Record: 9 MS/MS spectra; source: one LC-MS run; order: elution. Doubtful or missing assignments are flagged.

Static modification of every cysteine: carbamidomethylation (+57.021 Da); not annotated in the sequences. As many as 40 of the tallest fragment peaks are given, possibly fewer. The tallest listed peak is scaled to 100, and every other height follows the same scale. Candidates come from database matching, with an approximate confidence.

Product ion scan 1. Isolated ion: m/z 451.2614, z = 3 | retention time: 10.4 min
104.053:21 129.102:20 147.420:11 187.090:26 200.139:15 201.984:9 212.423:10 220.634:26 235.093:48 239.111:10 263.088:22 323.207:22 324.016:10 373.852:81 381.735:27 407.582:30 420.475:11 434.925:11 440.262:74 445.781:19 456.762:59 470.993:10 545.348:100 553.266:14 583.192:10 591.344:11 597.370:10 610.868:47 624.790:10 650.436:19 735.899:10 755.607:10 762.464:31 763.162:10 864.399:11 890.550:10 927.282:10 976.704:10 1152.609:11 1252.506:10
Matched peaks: 440.262 is y4; 220.634 is y4++; 762.464 is y7 +PPK; 381.735 is y7++; 890.550 is y8 +K; 445.781 is y8++; 545.348 is y10++ +AK; 610.868 is y11++ +M; 407.582 is y11+++; 263.088 is b2 +MM; 456.762 is b8++; 235.093 is a2; 200.139 is int AK; 323.207 is int KPP; 104.053 is imm. M
Putative peptide: MMAKKPPKPAPR
Est. probability: 0.90
Share of listed intensity explained: 60%
Order taken from the database: A3-K4, P6-K8, P9-R12

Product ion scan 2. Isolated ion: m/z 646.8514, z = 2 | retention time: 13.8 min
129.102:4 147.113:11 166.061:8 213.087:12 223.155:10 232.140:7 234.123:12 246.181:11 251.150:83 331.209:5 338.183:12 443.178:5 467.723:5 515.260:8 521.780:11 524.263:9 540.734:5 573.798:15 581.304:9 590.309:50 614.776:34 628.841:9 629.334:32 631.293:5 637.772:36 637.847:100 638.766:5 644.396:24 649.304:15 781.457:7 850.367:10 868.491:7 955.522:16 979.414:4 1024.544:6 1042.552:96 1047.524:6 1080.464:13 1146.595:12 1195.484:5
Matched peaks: 147.113 is y1 +K; 246.181 is y2 +V; 644.396 is y6; 781.457 is y7 +H; 868.491 is y8 +S; 955.522 is y9 +S; 1042.552 is y10 +S; 521.780 is y10++; 590.309 is y11++ +H; 251.150 is b2 +LH; 338.183 is b3 +S; 649.304 is b6 +SSH; 467.723 is b9++ +PTS; 1047.524 is b10 +I; 524.263 is b10++; 1146.595 is b11 +V; 573.798 is b11++; 129.102 is y1-H2O; 1024.544 is y10-H2O; 581.304 is y11-H2O++; 631.293 is b6-H2O; 515.260 is b10-H2O++; 223.155 is a2; 637.847 is p-H2O++
Putative peptide: LHSSSHPTSIVK
Est. probability: 0.99
Share of listed intensity explained: 73%
Order taken from the database: P7-S9

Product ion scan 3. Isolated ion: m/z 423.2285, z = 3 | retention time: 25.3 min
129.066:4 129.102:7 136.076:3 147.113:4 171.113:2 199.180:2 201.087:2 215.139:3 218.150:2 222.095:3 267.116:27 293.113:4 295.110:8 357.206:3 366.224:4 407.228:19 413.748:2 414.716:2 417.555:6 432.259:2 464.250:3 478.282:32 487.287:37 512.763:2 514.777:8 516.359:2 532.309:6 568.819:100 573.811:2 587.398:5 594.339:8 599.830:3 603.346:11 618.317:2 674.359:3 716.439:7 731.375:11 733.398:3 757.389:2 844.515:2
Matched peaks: 147.113 is y1 +K; 218.150 is y2 +A; 532.309 is y6; 603.346 is y7 +A; 366.224 is y8++ +K; 487.287 is y10++ +EI; 568.819 is y11++ +Y; 295.110 is b2 +MY; 129.102 is y1-H2O; 478.282 is y10-H2O++; 267.116 is a2; 417.555 is p-NH3+++; 129.066 is int AG; 293.113 is int YE; 136.076 is imm. Y
Putative peptide: MYEIKAGGSIAK
Est. probability: 0.99
Share of listed intensity explained: 71%
Order taken from the database: E3-I4, G7-I10

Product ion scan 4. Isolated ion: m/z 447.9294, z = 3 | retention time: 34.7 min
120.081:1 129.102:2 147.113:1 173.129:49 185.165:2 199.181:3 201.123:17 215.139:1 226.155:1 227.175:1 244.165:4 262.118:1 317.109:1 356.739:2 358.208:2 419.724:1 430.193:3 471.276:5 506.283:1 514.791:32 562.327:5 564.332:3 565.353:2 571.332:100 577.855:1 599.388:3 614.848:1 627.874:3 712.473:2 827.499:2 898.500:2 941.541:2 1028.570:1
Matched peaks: 147.113 is y1 +K; 244.165 is y2 +P; 358.208 is y3 +N; 599.388 is y5 +KL; 712.473 is y6 +L; 356.739 is y6++; 827.499 is y7 +D; 941.541 is y8 +N; 471.276 is y8++; 1028.570 is y9 +S; 514.791 is y9++; 571.332 is y10++ +L; 627.874 is y11++ +L; 201.123 is b2 +SL; 129.102 is y1-H2O; 226.155 is y2-H2O; 562.327 is y10-H2O++; 173.129 is a2; 199.181 is int LL-CO; 227.175 is int LL; 317.109 is int SND; 430.193 is int LSND
Putative peptide: SLLSNDLKLNPK
Est. probability: 0.99
Share of listed intensity explained: 93%
Order taken from the database: K8-L9

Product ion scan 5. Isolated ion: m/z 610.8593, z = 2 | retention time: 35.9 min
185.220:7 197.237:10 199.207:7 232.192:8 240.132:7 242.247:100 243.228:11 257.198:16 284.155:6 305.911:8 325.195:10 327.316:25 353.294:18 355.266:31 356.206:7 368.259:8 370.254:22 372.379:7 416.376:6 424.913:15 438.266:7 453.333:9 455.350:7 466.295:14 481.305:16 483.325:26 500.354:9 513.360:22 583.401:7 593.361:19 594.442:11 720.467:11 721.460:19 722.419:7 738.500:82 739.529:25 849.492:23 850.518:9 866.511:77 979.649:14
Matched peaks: -
Putative peptide: AGLLQQPPALGR
Est. probability: 0.60
Alternatives: something else (prob. 0.40)

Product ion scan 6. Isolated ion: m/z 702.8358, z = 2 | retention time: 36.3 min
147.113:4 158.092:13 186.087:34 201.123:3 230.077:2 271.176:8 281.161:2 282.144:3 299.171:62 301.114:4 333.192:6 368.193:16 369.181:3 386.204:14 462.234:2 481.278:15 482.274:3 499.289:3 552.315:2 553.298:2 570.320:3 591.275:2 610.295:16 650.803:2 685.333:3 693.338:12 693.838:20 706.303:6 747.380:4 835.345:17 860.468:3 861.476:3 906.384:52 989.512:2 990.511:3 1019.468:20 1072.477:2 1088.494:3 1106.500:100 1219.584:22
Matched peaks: 147.113 is y1 +K; 333.192 is y2 +W; 462.234 is y3 +E; 591.275 is y4 +E; 706.303 is y5 +D; 835.345 is y6 +E; 906.384 is y7 +A; 1019.468 is y8 +I; 1106.500 is y9 +S; 1219.584 is y10 +I; 610.295 is y10++; 186.087 is b2 +NA; 299.171 is b3 +I; 386.204 is b4 +S; 499.289 is b5 +I; 570.320 is b6 +A; 1072.477 is b10; 1088.494 is y9-H2O; 281.161 is b3-H2O; 282.144 is b3-NH3; 368.193 is b4-H2O; 369.181 is b4-NH3; 481.278 is b5-H2O; 552.315 is b6-H2O; 553.298 is b6-NH3; 158.092 is a2; 271.176 is a3; 201.123 is int IS
Putative peptide: NAISIAEDEEWK
Est. probability: 0.99
Share of listed intensity explained: 88%
Order taken from the database: N1-A2

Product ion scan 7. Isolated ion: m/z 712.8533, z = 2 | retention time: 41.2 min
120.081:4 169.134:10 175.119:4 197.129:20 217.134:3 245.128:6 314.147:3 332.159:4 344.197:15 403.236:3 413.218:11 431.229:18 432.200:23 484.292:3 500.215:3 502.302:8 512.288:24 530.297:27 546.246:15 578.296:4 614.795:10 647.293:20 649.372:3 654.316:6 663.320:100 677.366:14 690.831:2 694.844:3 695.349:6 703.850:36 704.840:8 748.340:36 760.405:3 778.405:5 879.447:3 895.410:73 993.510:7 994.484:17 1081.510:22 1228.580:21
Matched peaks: 175.119 is y1 +R; 432.200 is y3 +PC; 546.246 is y4 +N; 647.293 is y5 +T; 748.340 is y6 +T; 895.410 is y7 +F; 994.484 is y8 +V; 1081.510 is y9 +S; 1228.580 is y10 +F; 614.795 is y10++; 663.320 is y11++ +P; 197.129 is b2 +VP; 344.197 is b3 +F; 431.229 is b4 +S; 530.297 is b5 +V; 677.366 is b6 +F; 993.510 is b9 +TTN; 654.316 is y11-H2O++; 413.218 is b4-H2O; 512.288 is b5-H2O; 760.405 is b7-H2O; 169.134 is a2; 403.236 is a4; 502.302 is a5; 649.372 is a6; 703.850 is p-H2O++; 217.134 is int PF-CO; 245.128 is int PF; 314.147 is int PFS-H2O; 332.159 is int PFS; 578.296 is int PFSVF; 120.081 is imm. F
Putative peptide: VPFSVFTTNPCR
Est. probability: 0.99
Share of listed intensity explained: 95%
Order taken from the database: P10-C11

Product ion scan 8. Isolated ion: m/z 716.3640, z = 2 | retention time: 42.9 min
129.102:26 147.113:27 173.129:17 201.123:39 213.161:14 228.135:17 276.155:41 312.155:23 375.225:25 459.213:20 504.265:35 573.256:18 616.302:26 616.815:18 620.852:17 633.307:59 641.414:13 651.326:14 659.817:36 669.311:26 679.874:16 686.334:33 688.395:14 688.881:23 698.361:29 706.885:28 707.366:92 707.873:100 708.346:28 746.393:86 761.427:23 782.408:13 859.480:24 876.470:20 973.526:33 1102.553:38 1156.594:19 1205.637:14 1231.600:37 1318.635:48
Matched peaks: 147.113 is y1 +K; 276.155 is y2 +E; 375.225 is y3 +V; 504.265 is y4 +E; 633.307 is y5 +E; 746.393 is y6 +L; 859.480 is y7 +L; 973.526 is y8 +N; 1102.553 is y9 +E; 1231.600 is y10 +E; 616.302 is y10++; 1318.635 is y11 +S; 659.817 is y11++; 201.123 is b2 +IS; 459.213 is b4 +EE; 573.256 is b5 +N; 686.334 is b6 +L; 1156.594 is b10; 129.102 is y1-H2O; 312.155 is b3-H2O; 669.311 is b6-NH3; 782.408 is b7-NH3; 173.129 is a2; 707.366 is p-H2O++; 228.135 is int NL; 707.873 is p-H2O++ M+1
Putative peptide: ISEENLLEEVEK
Est. probability: 0.99
Share of listed intensity explained: 78%
Order taken from the database: none

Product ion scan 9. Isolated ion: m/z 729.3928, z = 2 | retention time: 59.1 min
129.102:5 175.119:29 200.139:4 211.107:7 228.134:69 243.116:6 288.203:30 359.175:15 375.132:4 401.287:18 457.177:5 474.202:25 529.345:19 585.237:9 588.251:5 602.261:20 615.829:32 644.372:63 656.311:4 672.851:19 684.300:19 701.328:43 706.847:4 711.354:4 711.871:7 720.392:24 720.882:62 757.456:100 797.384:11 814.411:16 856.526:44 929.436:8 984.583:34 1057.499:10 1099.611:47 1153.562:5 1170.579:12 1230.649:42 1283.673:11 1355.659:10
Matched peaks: 175.119 is y1 +R; 288.203 is y2 +L; 401.287 is y3 +I; 529.345 is y4 +Q; 644.372 is y5 +D; 757.456 is y6 +L; 856.526 is y7 +V; 984.583 is y8 +Q; 1099.611 is y9 +D; 1230.649 is y10 +M; 615.829 is y10++; 672.851 is y11++ +N; 228.134 is b2 +LN; 359.175 is b3 +M; 474.202 is b4 +D; 602.261 is b5 +Q; 701.328 is b6 +V; 814.411 is b7 +L; 929.436 is b8 +D; 1057.499 is b9 +Q; 1170.579 is b10 +I; 1283.673 is b11 +L; 211.107 is b2-NH3; 457.177 is b4-NH3; 585.237 is b5-NH3; 684.300 is b6-NH3; 797.384 is b7-NH3; 1153.562 is b10-NH3; 200.139 is a2; 720.392 is p-H2O++; 720.882 is p-NH3++; 375.132 is int MDQ
Putative peptide: LNMDQVLDQILR
Est. probability: 0.99
Share of listed intensity explained: 95%
Order taken from the database: none

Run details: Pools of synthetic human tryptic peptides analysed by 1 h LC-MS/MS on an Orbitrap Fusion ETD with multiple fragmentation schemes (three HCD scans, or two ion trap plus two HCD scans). The experiment used HCD for fragmentation. No biological sample was used; the peptides were synthesised.